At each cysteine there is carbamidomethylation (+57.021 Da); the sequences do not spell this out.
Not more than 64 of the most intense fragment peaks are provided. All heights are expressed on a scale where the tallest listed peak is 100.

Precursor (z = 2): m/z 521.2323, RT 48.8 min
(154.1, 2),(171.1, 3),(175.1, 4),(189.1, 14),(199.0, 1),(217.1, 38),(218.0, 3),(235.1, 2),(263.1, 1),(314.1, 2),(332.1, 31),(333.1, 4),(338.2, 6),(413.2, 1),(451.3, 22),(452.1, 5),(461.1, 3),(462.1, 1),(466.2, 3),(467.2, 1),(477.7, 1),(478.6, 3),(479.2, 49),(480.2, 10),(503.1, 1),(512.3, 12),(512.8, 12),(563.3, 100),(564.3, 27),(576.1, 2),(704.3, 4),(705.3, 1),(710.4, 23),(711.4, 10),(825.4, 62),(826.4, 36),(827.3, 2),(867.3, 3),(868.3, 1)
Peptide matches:
1. SEDFPQYR | 99%
Modified residues: none
Chemical formula: C46H64N12O16
Theoretical neutral mass: 1040.4563 Da
Intensity explained: 92%
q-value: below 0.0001
Taxon: Prymnesium parvum
Precursor neutral mass: 1040.450 Da
Explained peaks:
y(1) 175.1
a(2) 189.1
b(2)-H2O 199.0
b(2) 217.1
b(3)-H2O 314.1
b(3) 332.1
y(2) 338.2
a(4) 451.3
b(4)-H2O 461.1
b(4)-H2O isotope 462.1
y(3) 466.2
y(3) isotope 467.2
b(4) 479.2
b(4) isotope 480.2
precursor-H2O++ 512.3
y(4) 563.3
y(4) isotope 564.3
b(5) 576.1
b(6) 704.3
b(6) isotope 705.3
y(5) 710.4
y(5) isotope 711.4
y(6) 825.4
y(6) isotope 826.4
b(7) 867.3
b(7) isotope 868.3

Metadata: In terms of species, the sample is from Prymnesium parvum. Sample conditions: strain: 12B1; material: lyophilized cell pellet; extract: tryptic peptides (urea/SDS lysate). Proteins were cut into peptides with trypsin. Spectra from Orbitrap Fusion, fragmentation method CID. Fragment m/z values are accurate only to about 0.5.